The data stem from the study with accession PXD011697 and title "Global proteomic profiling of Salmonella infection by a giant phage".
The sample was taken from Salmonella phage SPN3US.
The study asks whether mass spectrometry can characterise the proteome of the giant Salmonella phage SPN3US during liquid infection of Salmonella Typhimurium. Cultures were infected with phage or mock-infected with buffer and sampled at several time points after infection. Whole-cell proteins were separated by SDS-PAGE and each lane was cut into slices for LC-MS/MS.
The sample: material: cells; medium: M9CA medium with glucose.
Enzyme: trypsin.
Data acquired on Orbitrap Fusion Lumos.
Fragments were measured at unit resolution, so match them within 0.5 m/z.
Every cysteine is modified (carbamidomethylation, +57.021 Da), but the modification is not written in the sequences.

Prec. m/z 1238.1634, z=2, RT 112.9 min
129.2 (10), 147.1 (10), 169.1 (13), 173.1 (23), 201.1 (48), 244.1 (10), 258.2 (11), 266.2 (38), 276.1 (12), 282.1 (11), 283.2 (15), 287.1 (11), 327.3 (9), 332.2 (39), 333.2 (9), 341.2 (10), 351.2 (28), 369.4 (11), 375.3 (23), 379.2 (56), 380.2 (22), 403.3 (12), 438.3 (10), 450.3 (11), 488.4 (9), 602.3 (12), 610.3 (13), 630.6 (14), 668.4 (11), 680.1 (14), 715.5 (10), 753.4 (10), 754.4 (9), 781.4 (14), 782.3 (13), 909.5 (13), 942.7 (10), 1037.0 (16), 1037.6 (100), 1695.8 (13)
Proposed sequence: SIMAPPALPTLYYDQVLNLVEK
Estimated confidence: very strong
PTMs: none
Molecular formula: C115H183N25O33S
Intensity explained: 38%
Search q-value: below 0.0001
Order not shown by the fragments: S1-I2, P5-A7, P9-D14, Q15-V16
Identified fragments:
129.2 10 y1-H2O
147.1 10 y1
169.1 13 none
173.1 23 a2
201.1 48 b2
244.1 10 none
258.2 11 y2-H2O
266.2 38 none
276.1 12 y2
282.1 11 none
283.2 15 none
287.1 11 none
327.3 9 none
332.2 39 b3
333.2 9 none
341.2 10 none
351.2 28 none
369.4 11 none
375.3 23 y3
379.2 56 none
380.2 22 none
403.3 12 b4
438.3 10 none
450.3 11 none
488.4 9 y4
602.3 12 y5
610.3 13 none
630.6 14 none
668.4 11 b7
680.1 14 none
715.5 10 y6
753.4 10 a8
754.4 9 none
781.4 14 b8
782.3 13 none
909.5 13 none
942.7 10 y8
1037.0 16 y18(2+)
1037.6 100 none
1695.8 13 none